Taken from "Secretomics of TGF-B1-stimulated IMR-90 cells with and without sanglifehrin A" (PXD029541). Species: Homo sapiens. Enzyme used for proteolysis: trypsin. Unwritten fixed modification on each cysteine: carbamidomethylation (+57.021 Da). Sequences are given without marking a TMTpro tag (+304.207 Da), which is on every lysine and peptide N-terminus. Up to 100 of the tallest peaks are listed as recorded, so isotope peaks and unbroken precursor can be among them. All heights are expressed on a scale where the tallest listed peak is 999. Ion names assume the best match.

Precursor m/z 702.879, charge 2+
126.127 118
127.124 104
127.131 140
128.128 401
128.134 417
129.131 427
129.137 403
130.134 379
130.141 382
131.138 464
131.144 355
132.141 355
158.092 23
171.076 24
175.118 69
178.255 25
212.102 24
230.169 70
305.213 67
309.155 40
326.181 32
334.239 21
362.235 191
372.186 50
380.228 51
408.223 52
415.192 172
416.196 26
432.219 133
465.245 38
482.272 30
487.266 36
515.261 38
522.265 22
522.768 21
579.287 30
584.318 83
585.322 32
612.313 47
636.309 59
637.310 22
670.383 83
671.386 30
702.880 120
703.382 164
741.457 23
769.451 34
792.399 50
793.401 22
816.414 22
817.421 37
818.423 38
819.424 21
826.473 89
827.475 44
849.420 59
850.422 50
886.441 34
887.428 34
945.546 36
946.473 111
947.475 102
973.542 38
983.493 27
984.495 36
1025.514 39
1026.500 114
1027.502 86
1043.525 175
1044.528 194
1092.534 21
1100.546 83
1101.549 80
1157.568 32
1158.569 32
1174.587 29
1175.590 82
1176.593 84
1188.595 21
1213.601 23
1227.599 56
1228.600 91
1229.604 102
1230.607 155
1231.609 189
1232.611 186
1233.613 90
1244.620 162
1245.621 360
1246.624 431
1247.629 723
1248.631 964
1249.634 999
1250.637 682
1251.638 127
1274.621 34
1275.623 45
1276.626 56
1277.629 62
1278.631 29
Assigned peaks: 175.118 is y1, 432.219 is y4, 579.287 is y5, 636.309 is y6, 792.399 is y8, 849.420 is y9, 946.473 is y10, 1043.525 is y11, 522.265 is y11^2+, 362.235 is b1, 670.383 is b5, 769.451 is b6, 826.473 is b7, 973.542 is b8, 158.092 is y1-NH3, 415.192 is y4-NH3, 1025.514 is y11-H2O, 1026.500 is y11-NH3, 334.239 is a1, 741.457 is a6, 945.546 is a8, 702.880 is precursor^2+, 212.102 is PGG internal, 309.155 is PPGG internal, 408.223 is PPGGV internal, 465.245 is PPGGVG internal, 515.261 is PGGVGF internal, 305.213 is cleaved tag, 126.127 is tag reporter, 127.124 is tag reporter, 127.131 is tag reporter, 128.128 is tag reporter, 128.134 is tag reporter, 129.131 is tag reporter, 129.137 is tag reporter, 130.134 is tag reporter, 130.141 is tag reporter, 131.138 is tag reporter, 131.144 is tag reporter, 132.141 is tag reporter, 416.196 is y4-NH3 isotope, 522.768 is y11^2+ isotope, 637.310 is y6 isotope, 671.386 is b5 isotope, 703.382 is precursor^2+ isotope, 793.401 is y8 isotope, 827.475 is b7 isotope, 850.422 is y9 isotope, 947.475 is y10 isotope, 1027.502 is y11-NH3 isotope, 1044.528 is y11 isotope
Candidate peptides:
#1 GPPGGVGFP[+15.9949]GSR, 0.75